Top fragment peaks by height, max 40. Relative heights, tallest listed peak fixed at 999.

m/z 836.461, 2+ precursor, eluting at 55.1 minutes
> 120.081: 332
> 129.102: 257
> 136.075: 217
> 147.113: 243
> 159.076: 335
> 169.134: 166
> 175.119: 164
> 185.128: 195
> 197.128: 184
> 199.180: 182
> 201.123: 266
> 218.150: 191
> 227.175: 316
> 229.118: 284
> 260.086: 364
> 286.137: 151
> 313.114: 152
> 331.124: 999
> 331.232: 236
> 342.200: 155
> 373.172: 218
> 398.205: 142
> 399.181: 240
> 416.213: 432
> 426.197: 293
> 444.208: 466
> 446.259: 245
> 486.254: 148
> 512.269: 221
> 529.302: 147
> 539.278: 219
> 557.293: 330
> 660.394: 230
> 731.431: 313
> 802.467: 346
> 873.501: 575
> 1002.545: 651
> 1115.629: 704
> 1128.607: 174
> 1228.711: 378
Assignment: unknown

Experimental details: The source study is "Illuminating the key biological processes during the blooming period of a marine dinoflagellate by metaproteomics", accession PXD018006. Taxonomy: Prorocentrum donghaiense. Trypsin digestion, Strata-X C18 desalting, high-pH reversed-phase fractionation into 10 fractions, each analysed twice by nano-LC-MS/MS on a Q Exactive HF, data-dependent top-30 acquisition, label-free. The proteins were cleaved with trypsin. Data were collected with HCD fragmentation on Q Exactive HF.